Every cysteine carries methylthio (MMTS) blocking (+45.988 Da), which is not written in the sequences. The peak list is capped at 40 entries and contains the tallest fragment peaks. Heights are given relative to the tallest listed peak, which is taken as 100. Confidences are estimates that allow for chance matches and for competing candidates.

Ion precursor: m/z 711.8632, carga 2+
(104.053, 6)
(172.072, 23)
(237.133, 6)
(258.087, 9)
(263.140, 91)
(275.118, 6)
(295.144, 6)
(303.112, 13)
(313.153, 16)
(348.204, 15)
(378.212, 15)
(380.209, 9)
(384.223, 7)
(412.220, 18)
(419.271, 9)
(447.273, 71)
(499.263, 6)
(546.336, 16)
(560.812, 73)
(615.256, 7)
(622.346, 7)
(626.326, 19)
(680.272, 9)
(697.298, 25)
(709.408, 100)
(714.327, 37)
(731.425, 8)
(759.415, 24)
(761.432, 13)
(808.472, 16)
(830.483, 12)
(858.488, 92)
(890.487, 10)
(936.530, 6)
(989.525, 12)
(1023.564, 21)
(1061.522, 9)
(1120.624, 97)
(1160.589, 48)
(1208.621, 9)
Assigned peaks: y2 +PF 263.140, y4 +HV 499.263, y6 +PL 709.408, y7 +V 808.472, y8 +Q 936.530, y9 +S 1023.564, y10 +P 1120.624, y10(2+) 560.812, y11(2+) +M 626.326, b2 +GN 172.072, b3 +M 303.112, b6 +PSQ 615.256, b7 +V 714.327, b10 +PLH 1061.522, b11 +V 1160.589, b7-NH3 697.298, a3 275.118, int HV 237.133, int PSQ-H2O 295.144, int PSQ 313.153, int PLH 348.204, int PSQV 412.220, int VPLH 447.273, M immonium 104.053
Potential peptides:
1. GNMPSQVPLHVPF - firm
Chemical formula: C65H99N17O17S; Monoisotopic mass: 1421.7126 Da; Precursor mass error: -0.5 ppm; Intensity explained: 74%; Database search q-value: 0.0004; Source protein: C3H1-type domain-containing protein (Tb07.13M20.790, Q57Y78); Protein positions: 696-708; Protein's organism: Trypanosoma brucei

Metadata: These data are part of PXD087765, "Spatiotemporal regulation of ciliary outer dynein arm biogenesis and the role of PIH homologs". Sample from Trypanosoma brucei. Experimental condition: genotype: PIH1D1 RNAi knockdown. Peptides were produced with trypsin as the protease. The spectra were recorded on TripleTOF 5600.